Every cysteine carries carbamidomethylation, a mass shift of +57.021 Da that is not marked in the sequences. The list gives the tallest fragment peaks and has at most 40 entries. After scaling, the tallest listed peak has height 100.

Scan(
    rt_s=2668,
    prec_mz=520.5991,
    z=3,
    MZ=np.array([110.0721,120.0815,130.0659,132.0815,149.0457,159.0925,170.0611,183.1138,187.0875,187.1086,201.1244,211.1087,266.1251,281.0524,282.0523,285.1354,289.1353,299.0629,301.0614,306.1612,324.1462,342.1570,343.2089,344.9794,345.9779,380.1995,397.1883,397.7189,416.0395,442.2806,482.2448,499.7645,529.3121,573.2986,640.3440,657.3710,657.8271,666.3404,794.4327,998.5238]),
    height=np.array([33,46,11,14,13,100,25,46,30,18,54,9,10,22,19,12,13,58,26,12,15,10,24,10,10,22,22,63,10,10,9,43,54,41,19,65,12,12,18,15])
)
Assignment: EVWFGFHQSVRPA
Confidence in the match: 0.99
Modifications: none | Precursor mass error: +4.7 ppm | Intensity explained: 65% | Backbone bonds with an ion: 9 of 12 | Order taken from the database: E1-V2, G5-F6, P12-A13
Marked peaks: {"immonium W": 159.0925, "y6": 657.3710, "y7^2": 397.7189, "y5": 529.3121, "a2": 201.1244, "immonium F": 120.0815, "y9^2": 499.7645, "y10^2": 573.2986, "immonium H": 110.0721, "y3": 343.2089, "b3-18": 397.1883, "y6-17": 640.3440, "y7": 794.4327, "y2": 187.1086, "y9": 998.5238, "internal-FH": 285.1354, "y11^2": 666.3404, "y11-17^2": 657.8271, "internal-GFH": 342.1570, "internal-HQ": 266.1251, "y4": 442.2806, "b2-18": 211.1087}

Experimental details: Organism(s): Homo sapiens. The fragments were produced by HCD.